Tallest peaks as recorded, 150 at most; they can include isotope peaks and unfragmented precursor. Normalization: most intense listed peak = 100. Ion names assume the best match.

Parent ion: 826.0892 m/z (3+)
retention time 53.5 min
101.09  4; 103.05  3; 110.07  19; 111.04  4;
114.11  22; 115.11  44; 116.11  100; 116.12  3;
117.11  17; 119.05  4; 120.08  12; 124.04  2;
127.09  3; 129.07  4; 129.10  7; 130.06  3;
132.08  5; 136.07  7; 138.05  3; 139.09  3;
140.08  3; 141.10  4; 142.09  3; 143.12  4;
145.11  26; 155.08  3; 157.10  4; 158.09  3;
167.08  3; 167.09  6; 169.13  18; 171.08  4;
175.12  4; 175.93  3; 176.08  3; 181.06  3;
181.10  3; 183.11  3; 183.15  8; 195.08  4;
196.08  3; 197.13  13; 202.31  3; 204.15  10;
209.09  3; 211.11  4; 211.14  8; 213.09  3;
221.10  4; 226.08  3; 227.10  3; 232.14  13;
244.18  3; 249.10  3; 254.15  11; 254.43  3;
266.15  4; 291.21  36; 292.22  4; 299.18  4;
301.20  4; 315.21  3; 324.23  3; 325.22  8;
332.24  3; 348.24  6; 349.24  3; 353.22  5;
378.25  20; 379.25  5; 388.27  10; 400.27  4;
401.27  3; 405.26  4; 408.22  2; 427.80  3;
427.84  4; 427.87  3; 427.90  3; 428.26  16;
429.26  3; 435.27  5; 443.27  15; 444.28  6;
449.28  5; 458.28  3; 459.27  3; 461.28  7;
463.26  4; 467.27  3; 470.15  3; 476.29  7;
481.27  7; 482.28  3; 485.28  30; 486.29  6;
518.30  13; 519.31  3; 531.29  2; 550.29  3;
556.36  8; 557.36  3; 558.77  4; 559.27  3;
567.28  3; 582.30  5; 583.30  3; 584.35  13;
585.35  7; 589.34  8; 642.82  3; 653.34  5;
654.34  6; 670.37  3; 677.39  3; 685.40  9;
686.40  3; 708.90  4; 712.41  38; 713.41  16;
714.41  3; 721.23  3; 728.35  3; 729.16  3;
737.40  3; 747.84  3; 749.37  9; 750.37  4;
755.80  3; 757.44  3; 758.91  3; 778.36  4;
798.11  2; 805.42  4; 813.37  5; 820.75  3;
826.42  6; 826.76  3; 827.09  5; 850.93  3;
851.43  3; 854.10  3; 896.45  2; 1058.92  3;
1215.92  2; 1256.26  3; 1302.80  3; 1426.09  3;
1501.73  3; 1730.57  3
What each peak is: 291.21: y(1), 378.25: y(2), 582.30: y(4), 653.34: y(5), 813.37: y(6), 232.14: b(1), 428.26: b(3), 485.28: b(4), 584.35: b(5), 712.41: b(6), 758.91: b(13)^2, 461.28: y(3)-CH4SO, 518.30: y(4)-CH4SO, 589.34: y(5)-CH4SO, 749.37: y(6)-CH4SO, 467.27: b(4)-H2O, 204.15: a(1), 301.20: a(2), 400.27: a(3), 556.36: a(5), 254.15: PVG internal, 324.23: PIL internal, 353.22: PVGV internal, 481.27: PVGVQ internal, 110.07: imm(H), 120.08: imm(F), 145.11: cleaved tag, 114.11: tag reporter, 115.11: tag reporter, 116.11: tag reporter, 116.12: tag reporter, 117.11: tag reporter, 292.22: y(1) M+1, 379.25: y(2) M+1, 482.28: PVGVQ internal M+1, 486.29: b(4) M+1, 519.31: y(4)-CH4SO M+1, 557.36: a(5) M+1, 583.30: y(4) M+1, 585.35: b(5) M+1, 713.41: b(6) M+1, 714.41: b(6) M+2, 750.37: y(6)-CH4SO M+1
Interpretation: [+144.1021]-SPVGVQPILNEHTFC[+57.0215]AGM[+15.9949]SK[+144.1021] [0.99]
Elemental formula: C102[13C]6H174N28[15N]2O32S2 | Calculated mass: 2475.2494 Da | Error: -1.5 ppm | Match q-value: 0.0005 | Protein match: Haptoglobin (HP, P00738) | Measured neutral mass: 2475.246 Da | Residues the ladder does not order: P2-V3, P7-T13, G17-M18

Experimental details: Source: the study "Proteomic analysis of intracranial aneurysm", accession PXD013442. Organism: Homo sapiens. The sample: material: brain vessel tissue; groups in itraq mix: control and three intracranial aneurysm subgroups (pooled). Digestion enzyme: trypsin. How were the spectra acquired? On LTQ Orbitrap, using HCD.